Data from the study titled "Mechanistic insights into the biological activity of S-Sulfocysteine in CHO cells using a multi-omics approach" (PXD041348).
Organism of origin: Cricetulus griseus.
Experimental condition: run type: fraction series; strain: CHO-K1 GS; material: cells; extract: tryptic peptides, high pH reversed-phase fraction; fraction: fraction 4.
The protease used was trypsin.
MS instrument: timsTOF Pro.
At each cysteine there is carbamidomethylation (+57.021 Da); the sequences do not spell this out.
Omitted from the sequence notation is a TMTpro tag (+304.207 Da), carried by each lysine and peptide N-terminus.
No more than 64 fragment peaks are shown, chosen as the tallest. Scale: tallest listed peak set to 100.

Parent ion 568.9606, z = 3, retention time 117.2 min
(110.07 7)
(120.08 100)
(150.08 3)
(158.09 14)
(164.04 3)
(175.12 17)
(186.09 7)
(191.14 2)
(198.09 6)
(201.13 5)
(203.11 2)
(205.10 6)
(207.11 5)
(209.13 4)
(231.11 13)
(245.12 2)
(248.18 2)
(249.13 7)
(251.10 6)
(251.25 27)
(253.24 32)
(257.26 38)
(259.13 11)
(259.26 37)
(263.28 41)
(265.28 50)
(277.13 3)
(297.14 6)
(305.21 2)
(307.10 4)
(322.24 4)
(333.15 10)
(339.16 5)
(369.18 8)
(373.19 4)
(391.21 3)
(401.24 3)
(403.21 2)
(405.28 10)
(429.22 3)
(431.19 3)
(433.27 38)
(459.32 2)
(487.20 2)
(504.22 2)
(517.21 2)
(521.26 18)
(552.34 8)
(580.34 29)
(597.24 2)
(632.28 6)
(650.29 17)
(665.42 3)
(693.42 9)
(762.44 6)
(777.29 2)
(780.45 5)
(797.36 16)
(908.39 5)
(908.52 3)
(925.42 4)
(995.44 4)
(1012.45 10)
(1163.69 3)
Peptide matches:
1) QFLSQFEMQSR | 99%
Chemical formula: C69[13C]7H118N18[15N]2O22S | Bonds covered: 8 of 10 | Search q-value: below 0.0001 | Neutral mass: 1703.860 Da | Order not fixed by the main ion series: M8-S10
Fragment ions: 175.12 = y1; 521.26 = y4; 650.29 = y5; 797.36 = y6; 925.42 = y7; 1012.45 = y8; 433.27 = b1; 580.34 = b2; 693.42 = b3; 780.45 = b4; 908.52 = b5; 158.09 = y1-NH3; 373.19 = y3-NH3; 504.22 = y4-NH3; 632.28 = y5-H2O; 908.39 = y7-NH3; 762.44 = b4-H2O; 405.28 = a1; 552.34 = a2; 665.42 = a3; 120.08 = immonium F; 305.21 = intact tag